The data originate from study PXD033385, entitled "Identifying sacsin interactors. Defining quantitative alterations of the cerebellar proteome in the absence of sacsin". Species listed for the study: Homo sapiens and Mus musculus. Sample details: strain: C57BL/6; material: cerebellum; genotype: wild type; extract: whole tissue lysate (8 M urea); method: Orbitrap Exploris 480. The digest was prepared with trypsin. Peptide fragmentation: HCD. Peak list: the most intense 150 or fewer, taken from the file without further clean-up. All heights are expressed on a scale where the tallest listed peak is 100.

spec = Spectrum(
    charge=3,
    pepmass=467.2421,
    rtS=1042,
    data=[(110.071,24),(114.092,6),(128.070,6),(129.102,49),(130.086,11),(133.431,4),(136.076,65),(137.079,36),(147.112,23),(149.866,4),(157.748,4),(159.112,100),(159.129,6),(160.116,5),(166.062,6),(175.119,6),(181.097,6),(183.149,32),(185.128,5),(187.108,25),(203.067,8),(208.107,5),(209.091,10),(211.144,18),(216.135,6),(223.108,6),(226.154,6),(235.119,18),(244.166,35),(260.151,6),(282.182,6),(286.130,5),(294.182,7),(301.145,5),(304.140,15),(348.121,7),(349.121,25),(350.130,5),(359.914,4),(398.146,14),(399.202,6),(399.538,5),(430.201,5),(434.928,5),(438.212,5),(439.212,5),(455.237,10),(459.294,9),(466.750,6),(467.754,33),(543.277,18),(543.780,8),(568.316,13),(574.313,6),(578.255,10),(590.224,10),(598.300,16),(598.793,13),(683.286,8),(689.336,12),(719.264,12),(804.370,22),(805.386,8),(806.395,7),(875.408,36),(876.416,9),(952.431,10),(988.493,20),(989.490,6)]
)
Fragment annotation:
y(1)-H2O: 129.10
y(1)-NH3: 130.09
y(1): 147.11
a(2): 159.11
a(2) iso1: 160.12
internal-PL-CO: 183.15
internal-LA: 185.13
b(2): 187.11
internal-DS: 203.07
internal-PL: 211.14
internal-SK: 216.14
y(2)-H2O: 226.15
y(2): 244.17
internal-PLA: 282.18
y(8)++: 438.21
y(4): 459.29
y(10)++: 543.28
y(10)++ iso1: 543.78
y(5): 574.31
y(11)-H2O++: 598.30
y(11)-NH3++: 598.79
y(6): 689.34
y(7): 804.37
y(8): 875.41
y(8) iso1: 876.42
y(9): 988.49
y(9) iso1: 989.49
Likeliest peptide: SVQPLADDDSKPK [0.90]
PTMs: none
Calculated mass: 1398.6991 Da
Explained intensity: 53%
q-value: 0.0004
Protein match: Dual specificity calcium/calmodulin-dependent 3',5'-cyclic nucleotide phosphodiesterase 1B (Pde1b, Q01065)
Organism: Mus musculus